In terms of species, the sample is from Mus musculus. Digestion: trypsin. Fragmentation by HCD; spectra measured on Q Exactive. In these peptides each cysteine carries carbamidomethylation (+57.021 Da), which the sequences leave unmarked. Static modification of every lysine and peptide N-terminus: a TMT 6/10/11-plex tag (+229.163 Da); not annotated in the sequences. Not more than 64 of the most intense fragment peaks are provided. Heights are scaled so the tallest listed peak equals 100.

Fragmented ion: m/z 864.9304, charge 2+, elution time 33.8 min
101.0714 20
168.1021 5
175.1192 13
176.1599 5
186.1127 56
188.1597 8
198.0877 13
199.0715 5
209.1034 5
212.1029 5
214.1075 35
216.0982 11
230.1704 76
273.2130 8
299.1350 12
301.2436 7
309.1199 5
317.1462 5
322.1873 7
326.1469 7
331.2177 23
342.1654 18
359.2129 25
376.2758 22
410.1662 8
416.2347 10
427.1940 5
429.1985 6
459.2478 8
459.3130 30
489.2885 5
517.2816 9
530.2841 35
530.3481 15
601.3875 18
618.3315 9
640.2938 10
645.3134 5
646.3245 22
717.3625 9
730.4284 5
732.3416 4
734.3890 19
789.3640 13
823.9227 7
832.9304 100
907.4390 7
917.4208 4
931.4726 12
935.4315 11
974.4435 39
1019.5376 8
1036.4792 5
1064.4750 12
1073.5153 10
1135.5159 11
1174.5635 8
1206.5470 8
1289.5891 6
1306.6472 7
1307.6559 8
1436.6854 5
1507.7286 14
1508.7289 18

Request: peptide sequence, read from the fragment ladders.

A precursor at m/z 864.9304 with charge 2+ means a neutral mass of 1727.846 Da.

b ions, from the N-terminus, starting at a proton (1.007):
b1 359.2129: +358.2056 = E with the terminal +229.16
b2 416.2347: +57.0218 = G
b3 517.2816: +101.0469 = T
b4 646.3245: +129.0429 = E
b5 717.3625: +71.0380 = A
b ion 935.4315: +218.0690 = maybe A + M(+15.99), or M + S; order not shown
b ion 1064.4750: +129.0435 = E
b ion 1135.5159: +71.0409 = A
b ion 1206.5470: +71.0311 = A
Last b -> MH+ - H2O (whole peptide): 504.30 = maybe K(+229.16) + M(+15.99); order not shown

Reading, N- to C-terminus: EGTEA[218.0690 Da]EAA[504.30 Da] (unresolved stretches are given as masses).

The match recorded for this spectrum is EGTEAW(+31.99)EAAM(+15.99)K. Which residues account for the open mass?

Gap 218.0690 -> W(+31.99) (218.069)
Gap 504.30 -> M(+15.99)K(+229.16) (504.293)
Whole peptide: calculated 1727.844 Da, measured 1727.846.

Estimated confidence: strong
Ions assigned:
230.1704	intact tag
331.2177	a1
359.2129	b1
376.2758	y1
416.2347	b2
459.3130	y2-64
489.2885	a3
517.2816	b3
530.3481	y3-64
601.3875	y4-64
618.3315	a4
646.3245	b4
717.3625	b5
730.4284	y5-64
832.9304	parent-64(2+)
907.4390	a6
917.4208	b6-18
935.4315	b6
1019.5376	y7-64
1036.4792	a7
1064.4750	b7
1135.5159	b8
1206.5470	b9
1289.5891	b10-64
1306.6472	y10-64
1307.6559	y10-64 iso1